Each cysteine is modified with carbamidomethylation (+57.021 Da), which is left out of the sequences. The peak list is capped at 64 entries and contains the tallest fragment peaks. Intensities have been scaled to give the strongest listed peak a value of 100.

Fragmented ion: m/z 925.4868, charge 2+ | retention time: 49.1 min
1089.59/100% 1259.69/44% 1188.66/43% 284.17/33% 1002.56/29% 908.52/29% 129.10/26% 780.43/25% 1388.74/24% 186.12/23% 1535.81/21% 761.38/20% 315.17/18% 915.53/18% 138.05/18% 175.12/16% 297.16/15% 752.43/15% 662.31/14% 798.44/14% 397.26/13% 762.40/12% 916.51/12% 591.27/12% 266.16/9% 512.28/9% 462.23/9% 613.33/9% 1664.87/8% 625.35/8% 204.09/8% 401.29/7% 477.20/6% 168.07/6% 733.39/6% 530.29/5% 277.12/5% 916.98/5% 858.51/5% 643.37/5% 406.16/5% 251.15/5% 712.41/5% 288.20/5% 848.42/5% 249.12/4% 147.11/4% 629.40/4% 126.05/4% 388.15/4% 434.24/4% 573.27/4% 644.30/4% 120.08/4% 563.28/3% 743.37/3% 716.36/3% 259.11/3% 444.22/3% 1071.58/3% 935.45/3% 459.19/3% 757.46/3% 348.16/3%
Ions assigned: 120.08 (imm. F), 175.12 (y1), 186.12 (b2), 249.12 (int EF-28), 259.11 (int EF-18), 277.12 (int EF), 288.20 (y2), 297.16 (b3-18), 315.17 (b3), 348.16 (int FEA), 388.15 (int EFE-18), 401.29 (y3), 406.16 (int EFE), 434.24 (a4), 462.23 (b4), 477.20 (int EFEA), 563.28 (a5), 573.27 (b5-18), 591.27 (b5), 629.40 (y5), 644.30 (b6-18), 662.31 (b6), 733.39 (a7), 743.37 (b7-18), 757.46 (y6), 761.38 (b7), 848.42 (b8), 858.51 (y7), 915.53 (y8), 935.45 (b9), 1002.56 (y9), 1071.58 (y10-18), 1089.59 (y10), 1188.66 (y11), 1259.69 (y12), 1388.74 (y13), 1535.81 (y14)
Top hit: GKEFEAVSSGTQVEIIR [99%]
Modifications: none
Formula: C80H132N22O28
Theoretical neutral mass: 1848.9581 Da
Intensity explained: 63%
Neutral mass: 1848.959 Da
Order not fixed by the main ion series: G1-K2, V13-E14

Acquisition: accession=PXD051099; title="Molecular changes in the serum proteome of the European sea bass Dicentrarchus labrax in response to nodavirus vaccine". Organism of origin: Dicentrarchus labrax. The study characterises the serum proteome of European sea bass by shotgun proteomics and compares serum from fish vaccinated against red-spotted grouper nervous necrosis nodavirus (RGNNV) with serum from unvaccinated fish. Sample details: material: blood serum. Enzyme: trypsin. Instrument | Orbitrap Exploris 480.